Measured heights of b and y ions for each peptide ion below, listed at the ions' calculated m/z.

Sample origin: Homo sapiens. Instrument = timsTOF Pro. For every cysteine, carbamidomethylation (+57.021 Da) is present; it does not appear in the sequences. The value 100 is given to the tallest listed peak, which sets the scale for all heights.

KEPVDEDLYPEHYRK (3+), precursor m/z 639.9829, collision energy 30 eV
302.172	26	y4^2+
303.214	40	y2
349.671	20	b6^2+
366.693	51	y5^2+
415.219	68	y6^2+
454.266	31	b4
466.277	31	y3
496.751	41	y7^2+
569.293	37	b5
593.785	5	b10^2+
603.336	46	y4
610.807	41	y9^2+
675.328	27	y10^2+
698.336	23	b6
732.379	32	y5
732.841	27	y11^2+
782.376	20	y12^2+
813.362	30	b7
829.432	79	y6
830.902	100	y13^2+
886.418	70	b14^2+
895.423	34	y14^2+
926.447	46	b8
992.495	11	y7
1089.510	28	b9
1105.579	20	y8
1220.606	18	y9
1315.605	23	b11

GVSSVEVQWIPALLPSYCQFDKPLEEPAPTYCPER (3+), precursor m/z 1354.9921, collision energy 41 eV
331.161	53	b4
559.272	29	b6
561.245	100	y4
658.341	48	b7
786.399	62	b8
922.409	10	y7
972.479	45	b9
1085.563	67	b10
1090.499	42	y9
1292.578	23	y21^2+
1349.120	20	y22^2+
1358.196	9	b24^2+
1479.821	44	b14
1489.707	30	y25^2+
1639.288	41	y27^2+
1703.318	9	y28^2+

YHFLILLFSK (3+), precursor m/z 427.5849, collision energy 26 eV
234.145	38	y2
301.130	80	b2
381.213	91	y3
448.198	100	b3
494.297	62	y4
561.282	94	b4
607.381	21	y5
674.366	40	b5
787.450	49	b6